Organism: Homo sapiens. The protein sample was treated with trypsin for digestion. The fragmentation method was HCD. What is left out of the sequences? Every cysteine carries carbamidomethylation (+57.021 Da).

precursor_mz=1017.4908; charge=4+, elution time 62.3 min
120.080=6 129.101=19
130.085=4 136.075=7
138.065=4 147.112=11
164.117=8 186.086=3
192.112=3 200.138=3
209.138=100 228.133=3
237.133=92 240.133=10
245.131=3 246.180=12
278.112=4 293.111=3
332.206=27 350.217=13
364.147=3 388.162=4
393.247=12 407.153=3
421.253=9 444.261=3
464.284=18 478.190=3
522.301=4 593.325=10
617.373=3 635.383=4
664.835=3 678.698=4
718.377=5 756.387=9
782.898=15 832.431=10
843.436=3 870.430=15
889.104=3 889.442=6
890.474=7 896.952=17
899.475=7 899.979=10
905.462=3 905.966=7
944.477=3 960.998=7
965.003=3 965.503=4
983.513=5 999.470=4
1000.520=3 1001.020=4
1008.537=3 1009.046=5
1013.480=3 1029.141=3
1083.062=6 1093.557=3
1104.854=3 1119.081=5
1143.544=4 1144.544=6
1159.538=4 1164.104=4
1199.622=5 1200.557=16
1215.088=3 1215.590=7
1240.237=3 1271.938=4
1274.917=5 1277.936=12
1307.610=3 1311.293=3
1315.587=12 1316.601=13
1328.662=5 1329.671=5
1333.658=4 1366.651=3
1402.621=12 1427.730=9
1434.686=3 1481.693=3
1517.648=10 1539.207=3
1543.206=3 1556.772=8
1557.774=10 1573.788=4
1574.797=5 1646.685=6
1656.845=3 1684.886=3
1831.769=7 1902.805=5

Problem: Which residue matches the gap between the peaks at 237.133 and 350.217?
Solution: With a residue mass of 113.084, leucine or isoleucine (L/I) matches the gap of 113.084.

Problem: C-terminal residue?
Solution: K, lysine.

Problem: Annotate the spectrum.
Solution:
120.080,Imm-F
129.101,y1-18
130.085,y1-17
136.075,Imm-Y
147.112,y1
186.086,internal-GQ
200.138,internal-IN-28
209.138,a2
228.133,internal-IN
237.133,b2
245.131,internal-LM
246.180,y2
278.112,internal-NY
293.111,internal-YE
332.206,b3-18
350.217,b3
364.147,internal-YEA
388.162,internal-CIN
393.247,y3
407.153,internal-NYE
421.253,b4
444.261,internal-KLMA
464.284,y4
478.190,internal-NYEA
522.301,b5
593.325,y5
617.373,b6-18
635.383,b6
678.698,b18(3+)
718.377,b13(2+)
756.387,y6
782.898,b14(2+)
832.431,b15(2+)
870.430,y7
889.104,b24(3+)
889.442,b24(3+) M+1
896.952,b16(2+)
960.998,b17(2+)
965.503,y8-18
983.513,y8
1008.537,b18-18(2+)
1009.046,b18-18(2+) M+1
1083.062,b19(2+)
1143.544,y9
1144.544,y9 M+1
1200.557,y10
1307.610,b35(3+)
1315.587,y11
1316.601,y23(2+)
1402.621,y12
1517.648,y13
1646.685,y14
1831.769,y16
1902.805,y17

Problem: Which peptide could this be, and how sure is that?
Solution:
* HVLATLGERLTEDEVEKLMAGQEDSN[Deamidated]GCINYEAFVK, 99%

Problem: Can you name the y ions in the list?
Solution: y1, y2, y3, y4, y5, y6, y7, y8, y9, y10, y11, y12, y13, y14, y16, y17 and y23.

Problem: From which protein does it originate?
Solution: Myosin light chain 3 (MYL3, P08590), residues 155 to 190.

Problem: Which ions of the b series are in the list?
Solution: b2, b3, b4, b5, b6, b13, b14, b15, b16, b17, b18, b19, b24 and b35.